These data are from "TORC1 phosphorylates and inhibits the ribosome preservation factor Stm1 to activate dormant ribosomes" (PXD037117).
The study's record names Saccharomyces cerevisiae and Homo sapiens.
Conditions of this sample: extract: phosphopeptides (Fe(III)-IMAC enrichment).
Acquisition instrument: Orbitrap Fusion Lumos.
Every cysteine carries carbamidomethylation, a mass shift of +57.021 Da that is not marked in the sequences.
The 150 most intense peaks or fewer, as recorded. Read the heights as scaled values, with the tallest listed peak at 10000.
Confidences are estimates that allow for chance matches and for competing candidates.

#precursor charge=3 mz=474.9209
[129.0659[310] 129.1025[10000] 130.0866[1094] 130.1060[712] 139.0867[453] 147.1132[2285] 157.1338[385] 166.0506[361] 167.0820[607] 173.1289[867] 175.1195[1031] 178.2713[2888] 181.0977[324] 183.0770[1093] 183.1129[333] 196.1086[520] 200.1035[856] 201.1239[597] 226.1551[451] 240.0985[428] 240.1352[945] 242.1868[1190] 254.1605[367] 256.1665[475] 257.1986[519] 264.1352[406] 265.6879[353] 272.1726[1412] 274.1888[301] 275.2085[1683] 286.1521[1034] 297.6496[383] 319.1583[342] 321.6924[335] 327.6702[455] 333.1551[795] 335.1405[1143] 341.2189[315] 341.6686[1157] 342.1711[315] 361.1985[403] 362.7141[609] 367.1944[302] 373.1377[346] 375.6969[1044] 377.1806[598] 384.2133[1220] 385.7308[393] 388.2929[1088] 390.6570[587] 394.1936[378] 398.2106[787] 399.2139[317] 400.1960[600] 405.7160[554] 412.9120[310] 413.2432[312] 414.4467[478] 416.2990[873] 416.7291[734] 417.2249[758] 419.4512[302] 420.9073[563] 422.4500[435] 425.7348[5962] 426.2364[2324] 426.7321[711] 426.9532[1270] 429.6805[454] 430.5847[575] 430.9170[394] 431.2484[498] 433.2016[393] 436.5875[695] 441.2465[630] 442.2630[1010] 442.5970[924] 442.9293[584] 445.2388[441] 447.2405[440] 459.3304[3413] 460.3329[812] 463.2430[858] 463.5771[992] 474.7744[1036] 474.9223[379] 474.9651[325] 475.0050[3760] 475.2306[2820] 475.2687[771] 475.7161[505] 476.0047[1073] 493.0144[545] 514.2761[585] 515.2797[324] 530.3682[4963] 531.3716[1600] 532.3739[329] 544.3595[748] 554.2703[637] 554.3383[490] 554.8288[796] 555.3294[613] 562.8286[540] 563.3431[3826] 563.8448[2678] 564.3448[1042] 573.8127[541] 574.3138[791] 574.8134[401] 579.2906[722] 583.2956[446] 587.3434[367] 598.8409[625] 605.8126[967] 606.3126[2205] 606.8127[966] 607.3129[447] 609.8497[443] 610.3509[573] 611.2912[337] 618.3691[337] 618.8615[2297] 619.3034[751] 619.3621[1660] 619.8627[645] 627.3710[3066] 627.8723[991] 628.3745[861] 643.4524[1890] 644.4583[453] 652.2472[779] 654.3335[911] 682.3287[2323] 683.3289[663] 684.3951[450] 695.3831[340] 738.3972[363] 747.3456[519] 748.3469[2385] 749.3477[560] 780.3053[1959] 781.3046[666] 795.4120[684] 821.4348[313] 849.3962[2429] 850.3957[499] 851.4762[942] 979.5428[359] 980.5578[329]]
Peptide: AQS[Phospho]REQLAALKK
Estimated confidence: 99%
Matched intensity: 40%
Backbone bonds with an ion: 8 of 11
Precursor neutral mass: 1421.741 Da
Fragment assignments: y1-18 129.1025, y1-17 130.0866, y1-18 13C 130.1060, y1 147.1132, b2-17 183.0770, b2 200.1035, int LAA 256.1665, y2-18 257.1986, y5^2 265.6879, y2 275.2085, b6-98^2 341.6686, b6-98^2 13C 342.1711, y3 388.2929, b6^2 390.6570, b7-98^2 398.2106, precursor-98^3 442.2630, precursor-98^3 13C 442.5970, precursor-98^3 13C2 442.9293, y4 459.3304, y4 13C 460.3329, precursor^3 474.9223, y5 530.3682, y5 13C 531.3716, y5 13C2 532.3739, b5-98 554.2703, y10-98^2 563.3431, y10-98^2 13C 563.8448, y10-98^2 13C2 564.3448, y11-98^2 627.3710, y11-98^2 13C 627.8723, y11-98^2 13C2 628.3745, y6 643.4524, y6 13C 644.4583, b5 652.2472, b6-98 682.3287, b6-98 13C 683.3289, b6 780.3053, b6 13C 781.3046, b7-98 795.4120